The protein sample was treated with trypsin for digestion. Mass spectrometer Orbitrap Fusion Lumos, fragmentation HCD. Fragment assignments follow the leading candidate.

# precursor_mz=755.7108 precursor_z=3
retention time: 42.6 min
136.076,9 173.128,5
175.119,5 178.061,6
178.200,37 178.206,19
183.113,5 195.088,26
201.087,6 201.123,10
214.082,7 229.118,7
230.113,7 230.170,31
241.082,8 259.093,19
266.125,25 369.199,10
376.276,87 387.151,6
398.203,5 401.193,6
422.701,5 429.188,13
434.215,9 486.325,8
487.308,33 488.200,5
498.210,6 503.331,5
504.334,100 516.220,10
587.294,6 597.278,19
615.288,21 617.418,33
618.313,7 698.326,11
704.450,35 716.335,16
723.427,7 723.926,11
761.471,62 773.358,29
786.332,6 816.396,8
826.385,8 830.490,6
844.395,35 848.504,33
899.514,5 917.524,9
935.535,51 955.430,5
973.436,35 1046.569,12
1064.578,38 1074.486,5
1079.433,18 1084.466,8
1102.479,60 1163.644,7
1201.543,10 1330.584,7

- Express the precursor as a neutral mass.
  It is 2264.111 Da, since (m/z − 1.00728) × 3 gives that value.

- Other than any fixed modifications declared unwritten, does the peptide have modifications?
  Yes. On the peptide: a TMT 6/10/11-plex tag on K20.

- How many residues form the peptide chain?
  The peptide has 20 residues.

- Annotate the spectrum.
  - 136.076: imm Y
- 173.128: internal-VT-CO
- 183.113: internal-VT-H2O
- 195.088: b2+
- 201.087: internal-AE
- 201.123: internal-VT
- 229.118: internal-EV
- 230.113: internal-TGA
- 230.170: whole tag
- 241.082: internal-EE-H2O
- 259.093: internal-EE
- 266.125: b3+
- 376.276: y1+
- 387.151: internal-GAEE
- 401.193: a4+
- 422.701: b9++
- 429.188: b4+
- 486.325: y2-H2O+
- 487.308: y2-NH3+
- 498.210: b5-H2O+
- 504.334: y2+
- 516.220: b5+
- 587.294: a6+
- 597.278: b6-H2O+
- 615.288: b6+
- 617.418: y3+
- 698.326: b7-H2O+
- 704.450: y4+
- 716.335: b7+
- 761.471: y5+
- 773.358: b8+
- 816.396: a9+
- 826.385: b9-H2O+
- 830.490: y6-H2O+
- 844.395: b9+
- 848.504: y6+
- 917.524: y7-H2O+
- 935.535: y7+
- 955.430: b10-H2O+
- 973.436: b10+
- 1046.569: y8-H2O+
- 1064.578: y8+
- 1074.486: a11+
- 1084.466: b11-H2O+
- 1102.479: b11+
- 1163.644: y9+
- 1201.543: b12+
- 1330.584: b13+

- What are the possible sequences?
  * GHAYSVTGAEEVESSGSLQK(tmt) [very high, 99%]

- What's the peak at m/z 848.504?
  Ion: y6+. m/z: 848.504. Corresponds to the last 6 residues (SGSLQK), charge 1+.